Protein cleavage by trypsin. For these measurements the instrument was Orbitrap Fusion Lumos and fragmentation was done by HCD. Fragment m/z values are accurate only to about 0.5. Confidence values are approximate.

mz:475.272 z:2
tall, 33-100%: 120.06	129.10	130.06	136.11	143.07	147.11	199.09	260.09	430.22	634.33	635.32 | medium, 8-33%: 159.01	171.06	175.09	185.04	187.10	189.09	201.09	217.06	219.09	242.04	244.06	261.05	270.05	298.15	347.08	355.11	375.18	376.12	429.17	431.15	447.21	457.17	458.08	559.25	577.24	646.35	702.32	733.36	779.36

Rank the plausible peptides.
ESVGFGILK (99%)

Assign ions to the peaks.
634.33 y_6
129.10 y_1-H2O
120.06 imm. F
147.11 y_1
635.32 y_6 isotope
260.09 y_2
430.22 y_4
199.09 b_2-H2O
733.36 y_7
577.24 b_6 or y_5
355.11 b_4-H2O or y_3-H2O
298.15 b_3-H2O
559.25 b_6-H2O or y_5-H2O
189.09 a_2
217.06 b_2
431.15 y_4 isotope
242.04 y_2-H2O

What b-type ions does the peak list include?
b2.

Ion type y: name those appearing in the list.
y1, y2, y4, y6 and y7.

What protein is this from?
Roadblock/LAMTOR2 domain-containing protein (A0A913XY92), residues 115 to 123.

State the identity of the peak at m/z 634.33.
Ion: y_6. m/z: 634.33. Corresponds to the last 6 residues (GFGILK), charge 1+.